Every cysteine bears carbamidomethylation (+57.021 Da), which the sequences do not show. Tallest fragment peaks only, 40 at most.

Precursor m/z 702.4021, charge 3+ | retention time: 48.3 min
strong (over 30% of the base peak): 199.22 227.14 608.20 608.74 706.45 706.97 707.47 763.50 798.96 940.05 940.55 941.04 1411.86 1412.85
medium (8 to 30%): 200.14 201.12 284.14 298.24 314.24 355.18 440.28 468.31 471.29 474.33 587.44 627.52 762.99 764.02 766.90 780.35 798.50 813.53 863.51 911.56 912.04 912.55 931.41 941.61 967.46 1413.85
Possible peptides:
1. LLGPEALPDEEKLILEVAR (firm)
Modifications: none
Molecular formula: C95H161N23O30
Monoisotopic mass: 2104.1780 Da
Explained intensity: 47%
Bond coverage: 8 of 18
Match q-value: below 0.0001
Protein: A-type ATP synthase subunit A (atpA, A9A2R0)
Location: 478-496
Protein's organism: Nitrosopumilus maritimus
Precursor neutral mass: 2104.184 Da
Order not fixed by the main ion series: P4-E5, P8-K12, E16-R19
What each peak is:
199.22,a_2
227.14,b_2
284.14,b_3
471.29,y_8^2+ or y_12^3+
474.33,y_4
587.44,y_5
608.20,y_16^3+
706.45,y_12^2+
762.99,y_13^2+
798.50,y_14^2+
813.53,y_7
911.56,y_16^2+
940.05,y_17^2+
1411.86,y_12
1412.85,y_12 isotope

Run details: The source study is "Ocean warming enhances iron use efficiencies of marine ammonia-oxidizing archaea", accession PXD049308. In terms of species, the sample is from Nitrosopumilus maritimus SCM1. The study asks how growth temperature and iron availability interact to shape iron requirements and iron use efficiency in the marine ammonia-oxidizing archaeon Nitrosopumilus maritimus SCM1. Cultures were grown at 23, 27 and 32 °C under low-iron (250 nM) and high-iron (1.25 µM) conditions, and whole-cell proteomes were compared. Conditions of this sample: strain: SCM1; material: whole cells; medium: trace metal clean medium with 1 mM ammonia. The protease used was trypsin. What were the spectra measured on? Orbitrap Fusion. Expect fragment mass errors of up to 0.5 m/z.